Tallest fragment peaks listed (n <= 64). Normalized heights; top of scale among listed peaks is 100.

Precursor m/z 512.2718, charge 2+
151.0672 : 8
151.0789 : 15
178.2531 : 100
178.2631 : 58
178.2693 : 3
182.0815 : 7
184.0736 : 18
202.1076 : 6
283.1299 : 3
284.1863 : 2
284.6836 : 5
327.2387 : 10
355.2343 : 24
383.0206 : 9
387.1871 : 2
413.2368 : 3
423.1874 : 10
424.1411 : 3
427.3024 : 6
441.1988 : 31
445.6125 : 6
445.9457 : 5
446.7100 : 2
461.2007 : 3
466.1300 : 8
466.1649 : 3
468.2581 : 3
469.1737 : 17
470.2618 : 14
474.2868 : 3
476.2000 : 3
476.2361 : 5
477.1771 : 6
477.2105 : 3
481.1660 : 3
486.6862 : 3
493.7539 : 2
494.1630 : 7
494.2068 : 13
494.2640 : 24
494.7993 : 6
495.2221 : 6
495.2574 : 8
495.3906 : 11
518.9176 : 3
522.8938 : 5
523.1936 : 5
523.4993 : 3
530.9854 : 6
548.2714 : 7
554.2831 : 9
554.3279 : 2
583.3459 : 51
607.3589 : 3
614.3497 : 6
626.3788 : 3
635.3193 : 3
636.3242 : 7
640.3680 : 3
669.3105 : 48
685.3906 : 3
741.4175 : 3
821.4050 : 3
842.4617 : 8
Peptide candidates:
#1 AIGIDLGTTY (prob. 0.99)
Mods: none | Precursor error: +0.6 ppm
Peak annotations:
182.0815 y1
283.1299 y2
327.2387 a4
355.2343 b4
387.1871 int. DLGT
423.1874 y4-18
441.1988 y4
470.2618 b5
554.2831 y5
583.3459 b6
640.3680 b7
669.3105 y6
741.4175 b8
821.4050 y8-18
842.4617 b9

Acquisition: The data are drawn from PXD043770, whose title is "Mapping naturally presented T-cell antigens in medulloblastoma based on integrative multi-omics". The origin of the sample is Homo sapiens. No protease was used to prepare these peptides. The spectra come from Orbitrap Fusion Lumos, and fragmentation was by CID.